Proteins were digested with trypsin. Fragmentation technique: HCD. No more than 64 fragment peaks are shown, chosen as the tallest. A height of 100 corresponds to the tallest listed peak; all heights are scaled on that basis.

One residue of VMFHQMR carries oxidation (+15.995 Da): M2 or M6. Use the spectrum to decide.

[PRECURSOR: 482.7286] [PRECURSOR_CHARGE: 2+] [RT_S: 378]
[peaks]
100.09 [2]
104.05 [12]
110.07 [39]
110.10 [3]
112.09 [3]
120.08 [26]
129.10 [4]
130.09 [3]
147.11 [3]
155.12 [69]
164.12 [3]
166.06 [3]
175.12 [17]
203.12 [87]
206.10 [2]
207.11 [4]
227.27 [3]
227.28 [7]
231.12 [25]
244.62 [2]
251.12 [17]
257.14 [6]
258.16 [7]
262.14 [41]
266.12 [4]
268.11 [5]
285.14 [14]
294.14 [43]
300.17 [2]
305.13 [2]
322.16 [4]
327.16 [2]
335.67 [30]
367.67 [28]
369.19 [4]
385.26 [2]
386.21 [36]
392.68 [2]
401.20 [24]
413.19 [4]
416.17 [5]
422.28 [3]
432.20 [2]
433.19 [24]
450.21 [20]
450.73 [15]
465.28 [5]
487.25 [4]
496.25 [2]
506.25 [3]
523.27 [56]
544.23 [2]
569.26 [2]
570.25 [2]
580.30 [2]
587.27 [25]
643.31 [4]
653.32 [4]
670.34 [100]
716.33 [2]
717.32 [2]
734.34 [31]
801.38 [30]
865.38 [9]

Answer: M6 (VMFHQM[Oxidation]R). The evidence from y4 2+ at 294.14, y5 2+ at 367.67 and y5 at 734.34 fits M6 and not M2.

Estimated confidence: 99%
Annotation: 104.05 -> imm(M); 110.07 -> imm(H); 112.09 -> imm(R-NH3); 120.08 -> imm(F); 175.12 -> y1; 203.12 -> a2; 231.12 -> b2; 257.14 -> int. FH-CO; 258.16 -> y2-CH4SO; 262.14 -> y4-CH4SO 2+; 266.12 -> int. HQ; 285.14 -> int. FH; 294.14 -> y4 2+; 305.13 -> y2-NH3; 322.16 -> y2; 335.67 -> y5-CH4SO 2+; 367.67 -> y5 2+; 386.21 -> y3-CH4SO; 401.20 -> y6-CH4SO 2+; 413.19 -> int. FHQ; 416.17 -> int. MFH; 432.20 -> y3-H2O; 433.19 -> y6 2+; 450.21 -> y3; 450.73 -> p-CH4SO 2+; 523.27 -> y4-CH4SO; 544.23 -> int. MFHQ; 569.26 -> y4-H2O; 570.25 -> y4-NH3; 587.27 -> y4; 670.34 -> y5-CH4SO; 717.32 -> y5-NH3; 734.34 -> y5; 801.38 -> y6-CH4SO; 865.38 -> y6